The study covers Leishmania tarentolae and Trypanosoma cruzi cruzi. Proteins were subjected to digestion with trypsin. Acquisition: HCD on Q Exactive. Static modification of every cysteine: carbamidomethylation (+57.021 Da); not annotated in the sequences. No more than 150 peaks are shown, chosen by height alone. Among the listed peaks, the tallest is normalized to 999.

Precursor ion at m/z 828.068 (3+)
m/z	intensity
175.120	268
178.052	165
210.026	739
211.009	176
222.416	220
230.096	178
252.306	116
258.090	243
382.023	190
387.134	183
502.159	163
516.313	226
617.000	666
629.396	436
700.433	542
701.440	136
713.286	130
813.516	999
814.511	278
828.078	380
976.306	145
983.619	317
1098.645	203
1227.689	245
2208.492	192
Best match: YETDMSALSPCEDGILALEVLR
Confidence: strong
Other possibilities: none close
Formula: C106H172N26O38S2 | Intensity explained: 55% | Cleavages seen: 8 of 21 | Observed mass: 2481.182 Da
Peak labels: 175.120 y1, 516.313 y4, 629.396 y5, 700.433 y6, 813.516 y7, 983.619 y9, 1098.645 y10, 1227.689 y11, 230.096 internal PC-CO, 258.090 internal PC, 387.134 internal PCE, 502.159 internal PCED, 701.440 y6 13C